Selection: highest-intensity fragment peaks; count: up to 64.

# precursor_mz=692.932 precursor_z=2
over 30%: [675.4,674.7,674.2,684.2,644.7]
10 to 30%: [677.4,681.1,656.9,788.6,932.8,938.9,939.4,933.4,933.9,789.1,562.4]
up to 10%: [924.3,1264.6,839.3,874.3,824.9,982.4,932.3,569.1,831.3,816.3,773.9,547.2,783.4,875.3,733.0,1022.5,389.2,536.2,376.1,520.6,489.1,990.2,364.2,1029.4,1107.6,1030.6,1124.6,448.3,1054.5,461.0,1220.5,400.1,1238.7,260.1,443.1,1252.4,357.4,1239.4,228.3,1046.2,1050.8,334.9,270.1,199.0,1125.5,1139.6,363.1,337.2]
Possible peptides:
1. FIDLLLGQKPIK (90%)
Mods: none
Molecular formula: C67H113N15O16
Monoisotopic mass: 1383.8490 Da
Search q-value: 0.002
Protein match: Putative ATP-dependent RNA helicase ECM32 (ECM32, P32644)
Location: 623-634
Stretches of unproven order: F1-I2, L6-I11
Matched peaks: 376.1 b3; 489.1 b4; 684.2 parent-H2O^2+; 783.4 y7; 1124.6 y10; 1125.5 y10 iso1; 1238.7 b11

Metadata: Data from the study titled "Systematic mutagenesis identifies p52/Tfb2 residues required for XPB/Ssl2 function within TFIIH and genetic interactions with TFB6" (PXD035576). Taxon: Saccharomyces cerevisiae. Conditions of this sample: material: Rad3-protein A immunoprecipitate (TFIIH) from whole-cell extract; medium: CSM minus leucine; extract: IgG pull-down, TEV elution, trypsin digest. enzyme=trypsin. The mass spectrometer used for acquisition was Orbitrap Eclipse. Fragment masses are of low resolution, good to about 0.5 m/z.